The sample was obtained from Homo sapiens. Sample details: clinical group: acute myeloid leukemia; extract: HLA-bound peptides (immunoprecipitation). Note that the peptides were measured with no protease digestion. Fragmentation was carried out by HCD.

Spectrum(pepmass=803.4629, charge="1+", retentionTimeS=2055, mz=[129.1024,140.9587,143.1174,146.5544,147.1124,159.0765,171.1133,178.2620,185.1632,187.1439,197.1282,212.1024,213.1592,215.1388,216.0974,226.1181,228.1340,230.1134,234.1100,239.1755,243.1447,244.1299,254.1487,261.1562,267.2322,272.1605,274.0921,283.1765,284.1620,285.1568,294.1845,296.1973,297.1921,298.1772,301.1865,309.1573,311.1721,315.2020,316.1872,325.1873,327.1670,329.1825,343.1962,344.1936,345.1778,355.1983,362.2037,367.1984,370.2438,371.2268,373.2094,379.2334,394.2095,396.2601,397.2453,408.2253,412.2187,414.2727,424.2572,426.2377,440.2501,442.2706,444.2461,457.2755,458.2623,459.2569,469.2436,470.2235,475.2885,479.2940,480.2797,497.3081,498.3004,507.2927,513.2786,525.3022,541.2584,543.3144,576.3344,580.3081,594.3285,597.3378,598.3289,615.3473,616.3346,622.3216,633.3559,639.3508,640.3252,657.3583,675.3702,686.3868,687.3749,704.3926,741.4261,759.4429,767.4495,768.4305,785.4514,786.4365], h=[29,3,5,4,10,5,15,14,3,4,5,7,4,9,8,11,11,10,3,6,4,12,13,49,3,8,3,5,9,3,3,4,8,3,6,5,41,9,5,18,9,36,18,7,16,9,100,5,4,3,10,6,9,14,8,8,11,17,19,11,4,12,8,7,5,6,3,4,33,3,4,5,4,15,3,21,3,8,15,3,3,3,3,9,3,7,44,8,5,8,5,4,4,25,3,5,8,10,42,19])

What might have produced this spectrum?
VAGTLTNK
How sure: 99%

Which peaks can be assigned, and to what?
147.1124 -> y1; 261.1562 -> y2; 362.2037 -> y3; 475.2885 -> y4; 576.3344 -> y5; 633.3559 -> y6; 704.3926 -> y7; 171.1133 -> b2; 228.1340 -> b3; 329.1825 -> b4; 442.2706 -> b5; 543.3144 -> b6; 657.3583 -> b7; 129.1024 -> y1-H2O; 243.1447 -> y2-H2O; 344.1936 -> y3-H2O; 457.2755 -> y4-H2O; 458.2623 -> y4-NH3; 615.3473 -> y6-H2O; 616.3346 -> y6-NH3; 686.3868 -> y7-H2O; 687.3749 -> y7-NH3; 311.1721 -> b4-H2O; 424.2572 -> b5-H2O; 525.3022 -> b6-H2O; 639.3508 -> b7-H2O; 640.3252 -> b7-NH3; 143.1174 -> a2; 301.1865 -> a4; 414.2727 -> a5; 785.4514 -> precursor-H2O; 786.4365 -> precursor-NH3; 159.0765 -> int(GT); 187.1439 -> int(TL-CO); 197.1282 -> int(TL-H2O); 212.1024 -> int(AGT-H2O); 215.1388 -> int(TL); 216.0974 -> int(TN); 230.1134 -> int(AGT); 254.1487 -> int(GTL-H2O); 272.1605 -> int(GTL); 298.1772 -> int(TLT-H2O); 316.1872 -> int(TLT); 343.1962 -> int(AGTL); 373.2094 -> int(GTLT)

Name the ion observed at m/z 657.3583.
The annotation at m/z 657.3583 is b7, which stands for the first 7 residues (VAGTLTN), charge 1+.

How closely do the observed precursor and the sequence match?
Against the calculated m/z of 803.4621, the error is +0.9 ppm.